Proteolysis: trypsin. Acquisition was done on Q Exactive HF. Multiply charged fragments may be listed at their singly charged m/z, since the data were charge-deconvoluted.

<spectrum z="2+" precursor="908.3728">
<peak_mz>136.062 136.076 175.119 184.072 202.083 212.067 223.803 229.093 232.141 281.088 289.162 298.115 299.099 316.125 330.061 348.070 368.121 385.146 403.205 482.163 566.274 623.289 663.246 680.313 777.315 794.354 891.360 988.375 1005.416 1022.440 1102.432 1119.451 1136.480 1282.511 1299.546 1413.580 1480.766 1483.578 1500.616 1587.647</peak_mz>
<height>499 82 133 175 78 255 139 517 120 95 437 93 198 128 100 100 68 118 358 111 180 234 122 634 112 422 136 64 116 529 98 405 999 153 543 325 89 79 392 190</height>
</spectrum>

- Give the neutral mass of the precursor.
  1814.731 Da, the result of (m/z minus 1.00728) times 2.

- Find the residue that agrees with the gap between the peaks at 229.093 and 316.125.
  Measured gap 87.032 versus residue mass 87.032: a match to serine (S).

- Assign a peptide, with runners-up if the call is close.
  NNSSNYNNNNGGYNGGR (confidence 99%)

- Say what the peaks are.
  136.076 immonium Y, 175.119 y1, 184.072 internal NS-18, 202.083 internal NS, 212.067 b2-17, 229.093 b2, 232.141 y2, 289.162 y3, 298.115 b3-18, 299.099 b3-17, 316.125 b3, 385.146 b4-18, 403.205 y4, 566.274 y5, 623.289 y6, 663.246 b6-17, 680.313 y7, 794.354 y8, 891.360 y9-17, 1005.416 y10-17, 1022.440 y10, 1119.451 y11-17, 1136.480 y11, 1282.511 y12-17, 1299.546 y12, 1413.580 y13, 1483.578 y14-17, 1500.616 y14, 1587.647 y15